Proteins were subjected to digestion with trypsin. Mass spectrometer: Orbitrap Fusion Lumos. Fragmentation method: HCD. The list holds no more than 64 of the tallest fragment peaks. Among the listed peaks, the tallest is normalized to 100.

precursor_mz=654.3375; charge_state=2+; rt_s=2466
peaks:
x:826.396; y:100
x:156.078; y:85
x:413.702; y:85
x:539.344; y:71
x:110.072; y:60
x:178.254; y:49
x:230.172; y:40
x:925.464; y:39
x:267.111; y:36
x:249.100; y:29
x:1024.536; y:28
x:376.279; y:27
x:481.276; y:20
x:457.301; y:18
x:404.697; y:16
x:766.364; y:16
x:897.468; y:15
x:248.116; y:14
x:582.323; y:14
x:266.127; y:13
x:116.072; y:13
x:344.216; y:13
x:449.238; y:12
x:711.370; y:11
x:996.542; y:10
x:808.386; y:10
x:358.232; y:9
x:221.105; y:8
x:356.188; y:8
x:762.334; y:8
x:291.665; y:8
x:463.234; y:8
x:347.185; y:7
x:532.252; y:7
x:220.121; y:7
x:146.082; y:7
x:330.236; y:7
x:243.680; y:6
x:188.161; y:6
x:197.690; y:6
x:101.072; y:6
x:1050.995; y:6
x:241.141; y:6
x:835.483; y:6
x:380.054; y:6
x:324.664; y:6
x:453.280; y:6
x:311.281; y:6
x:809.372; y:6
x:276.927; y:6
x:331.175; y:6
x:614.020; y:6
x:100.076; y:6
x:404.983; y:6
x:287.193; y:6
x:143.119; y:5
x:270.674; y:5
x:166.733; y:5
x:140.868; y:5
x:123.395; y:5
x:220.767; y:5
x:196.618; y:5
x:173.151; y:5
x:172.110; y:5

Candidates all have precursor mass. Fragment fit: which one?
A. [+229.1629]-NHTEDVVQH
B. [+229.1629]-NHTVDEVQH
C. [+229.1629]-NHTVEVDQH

It's A: [+229.1629]-NHTEDVVQH. Compare the matched b and y ions: 11 for A, 7 for B and 5 for C.

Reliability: secure, 99%
Assigned peaks: imm Q = 101.072 | imm H = 110.072 | y1 = 156.078 | intact tag = 230.172 | y2-H2O = 266.127 | y2-NH3 = 267.111 | b1 = 344.216 | b4-H2O(2+) = 347.185 | b4(2+) = 356.188 | b5-H2O(2+) = 404.697 | b5(2+) = 413.702 | a2 = 453.280 | b6(2+) = 463.234 | b2 = 481.276 | b3 = 582.323 | b4 = 711.370 | b5-H2O = 808.386 | b5-NH3 = 809.372 | b5 = 826.396 | a6 = 897.468 | b6 = 925.464 | a7 = 996.542 | b7 = 1024.536